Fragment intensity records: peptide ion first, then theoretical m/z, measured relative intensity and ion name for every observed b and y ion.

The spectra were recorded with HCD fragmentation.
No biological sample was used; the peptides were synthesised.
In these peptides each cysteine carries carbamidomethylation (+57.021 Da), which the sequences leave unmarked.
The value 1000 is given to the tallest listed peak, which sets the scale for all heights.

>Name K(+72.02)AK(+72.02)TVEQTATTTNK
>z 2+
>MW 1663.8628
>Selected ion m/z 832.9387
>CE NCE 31
* 147.113(120) (y_1)
* 261.156(108) (y_2)
* 272.160(1000) (b_2)
* 362.203(143) (y_3)
* 463.251(152) (y_4)
* 472.277(569) (b_3)
* 546.780(15) (y_10++)
* 564.299(245) (y_5)
* 635.336(75) (y_6)
* 672.393(12) (b_5)
* 736.384(119) (y_7)
* 801.435(19) (b_6)
* 864.442(117) (y_8)
* 1193.601(241) (y_11)
* 1464.754(96) (y_13)
//

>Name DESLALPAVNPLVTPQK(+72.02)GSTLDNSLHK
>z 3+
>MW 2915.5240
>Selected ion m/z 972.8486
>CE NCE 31
* 147.113(324) (y_1)
* 245.077(529) (b_2)
* 284.172(393) (y_2)
* 332.109(650) (b_3)
* 397.256(19) (y_3)
* 445.193(412) (b_4)
* 464.248(41) (y_8++)
* 507.764(36) (y_9++)
* 516.230(784) (b_5)
* 598.331(403) (y_5)
* 629.314(294) (b_6)
* 713.358(171) (y_6)
* 726.367(24) (b_7)
* 748.889(103) (y_13++)
* 797.404(31) (b_8)
* 799.413(164) (y_14++)
* 826.442(36) (y_7)
* 952.012(468) (b_18++)
* 954.015(112) (y_17++)
* 1010.515(132) (b_10)
* 1011.037(21) (y_18++)
* 1014.521(96) (y_9)
* 1060.571(34) (y_19++)
* 1071.543(215) (y_10)
* 1107.568(14) (b_11)
* 1144.616(582) (y_21++)
* 1201.158(76) (y_22++)
* 1271.659(196) (y_11)
* 1399.718(23) (y_12)
* 1420.768(93) (b_14)
* 1496.770(1000) (y_13)
* 1597.818(477) (y_14)
* 1696.886(116) (y_15)
* 1809.970(24) (y_16)
* 1907.023(79) (y_17)
//

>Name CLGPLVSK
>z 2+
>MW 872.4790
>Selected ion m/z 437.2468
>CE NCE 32
* 147.113(674) (y_1)
* 234.145(500) (y_2)
* 272.179(397) (y_5++)
* 274.122(139) (b_2)
* 300.689(48) (y_6++)
* 331.143(95) (b_3)
* 333.213(109) (y_3)
* 446.297(85) (y_4)
* 541.280(57) (b_5)
* 543.350(182) (y_5)
* 600.372(1000) (y_6)
* 640.349(26) (b_6)
* 713.456(163) (y_7)
//

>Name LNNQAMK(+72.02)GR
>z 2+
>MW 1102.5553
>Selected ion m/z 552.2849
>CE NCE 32
* 175.119(157) (y_1)
* 228.134(426) (b_2)
* 232.140(426) (y_2)
* 282.152(17) (y_4++)
* 317.671(5) (y_5++)
* 342.177(121) (b_3)
* 381.700(9) (y_6++)
* 432.257(285) (y_3)
* 438.721(67) (y_7++)
* 470.236(106) (b_4)
* 495.743(8) (y_8++)
* 541.273(58) (b_5)
* 563.297(597) (y_4)
* 634.334(1000) (y_5)
* 672.313(17) (b_6)
* 762.393(278) (y_6)
* 872.429(2) (b_7)
* 876.436(609) (y_7)
* 990.479(123) (y_8)
//

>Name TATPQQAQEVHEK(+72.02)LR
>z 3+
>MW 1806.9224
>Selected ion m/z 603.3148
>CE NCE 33
* 173.092(941) (b_2)
* 175.119(231) (y_1)
* 274.140(207) (b_3)
* 288.203(81) (y_2)
* 377.714(294) (y_5++)
* 427.248(179) (y_6++)
* 488.319(241) (y_3)
* 491.769(67) (y_7++)
* 555.799(78) (y_8++)
* 591.317(363) (y_9++)
* 617.362(482) (y_4)
* 627.310(8) (b_6)
* 655.347(341) (y_10++)
* 719.376(253) (y_11++)
* 754.421(772) (y_5)
* 767.902(1000) (y_12++)
* 818.426(158) (y_13++)
* 826.405(23) (b_8)
* 853.489(328) (y_6)
* 982.532(353) (y_7)
* 1110.590(326) (y_8)
* 1181.627(440) (y_9)
* 1309.686(331) (y_10)
* 1437.745(44) (y_11)
//

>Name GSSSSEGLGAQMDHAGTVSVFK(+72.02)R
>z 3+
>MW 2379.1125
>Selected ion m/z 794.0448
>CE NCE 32
* 145.061(197) (b_2)
* 175.119(374) (y_1)
* 232.093(51) (b_3)
* 261.655(10) (y_3++)
* 319.125(65) (b_4)
* 375.235(29) (y_2)
* 522.303(47) (y_3)
* 587.322(219) (y_10++)
* 621.372(49) (y_4)
* 644.836(76) (y_11++)
* 705.305(26) (b_8)
* 708.404(163) (y_5)
* 710.356(21) (y_12++)
* 762.326(24) (b_9)
* 807.472(113) (y_6)
* 809.904(176) (y_14++)
* 833.364(89) (b_10)
* 838.415(833) (y_15++)
* 880.381(9) (b_19++)
* 894.957(352) (y_16++)
* 908.520(79) (y_7)
* 923.467(1000) (y_17++)
* 965.541(476) (y_8)
* 987.989(175) (y_18++)
* 1031.505(550) (y_19++)
* 1036.579(514) (y_9)
* 1075.021(141) (y_20++)
* 1118.537(130) (y_21++)
* 1173.637(151) (y_10)
* 1288.664(201) (y_11)
* 1419.705(57) (y_12)
* 1547.763(72) (y_13)
//

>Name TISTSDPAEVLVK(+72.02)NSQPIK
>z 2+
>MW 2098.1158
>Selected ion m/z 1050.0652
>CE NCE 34
* 147.113(178) (y_1)
* 215.139(474) (b_2)
* 302.171(202) (b_3)
* 357.250(593) (y_3)
* 572.340(173) (y_5)
* 605.278(70) (b_6)
* 686.383(357) (y_6)
* 747.930(71) (y_13++)
* 886.499(635) (y_7)
* 985.568(465) (y_8)
* 1098.652(708) (y_9)
* 1197.720(410) (y_10)
* 1326.763(285) (y_11)
* 1397.800(150) (y_12)
* 1494.853(1000) (y_13)
* 1609.880(156) (y_14)
* 1696.912(95) (y_15)
//

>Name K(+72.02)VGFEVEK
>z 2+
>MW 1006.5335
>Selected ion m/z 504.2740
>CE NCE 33
* 147.113(208) (y_1)
* 276.155(194) (y_2)
* 300.192(101) (b_2)
* 326.171(6) (y_5++)
* 357.213(57) (b_3)
* 375.224(172) (y_3)
* 504.266(170) (y_4)
* 504.282(170) (b_4)
* 633.324(46) (b_5)
* 651.335(55) (y_5)
* 708.356(1000) (y_6)
* 732.393(11) (b_6)
* 807.425(287) (y_7)
//

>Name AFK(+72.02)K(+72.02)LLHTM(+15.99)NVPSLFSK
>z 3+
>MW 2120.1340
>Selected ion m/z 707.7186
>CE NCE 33
* 147.113(489) (y_1)
* 219.113(241) (b_2)
* 234.145(588) (y_2)
* 339.695(139) (y_6++)
* 381.213(396) (y_3)
* 419.229(625) (b_3)
* 494.297(114) (y_4)
* 581.329(97) (y_5)
* 619.345(71) (b_4)
* 638.821(240) (y_11++)
* 678.382(1000) (y_6)
* 695.363(179) (y_12++)
* 751.905(186) (y_13++)
* 851.963(501) (y_14++)
* 891.493(200) (y_8)
* 952.021(331) (y_15++)
* 1025.556(184) (y_16++)
* 1139.577(187) (y_10)
//

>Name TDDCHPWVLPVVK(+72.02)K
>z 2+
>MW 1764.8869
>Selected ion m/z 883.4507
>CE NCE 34
* 147.113(266) (y_1)
* 217.082(83) (b_2)
* 332.109(82) (b_3)
* 347.229(1000) (y_2)
* 446.297(314) (y_3)
* 642.419(502) (y_5)
* 755.503(162) (y_6)
* 1040.650(68) (y_8)
* 1137.703(411) (y_9)
//

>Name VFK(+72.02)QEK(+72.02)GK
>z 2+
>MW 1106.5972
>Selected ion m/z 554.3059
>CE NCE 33
* 147.113(119) (y_1)
* 204.134(175) (y_2)
* 247.144(125) (b_2)
* 404.250(275) (y_3)
* 431.237(239) (y_6++)
* 447.260(134) (b_3)
* 504.772(275) (y_7++)
* 533.293(307) (y_4)
* 661.352(528) (y_5)
* 861.468(1000) (y_6)
* 1008.536(294) (y_7)
//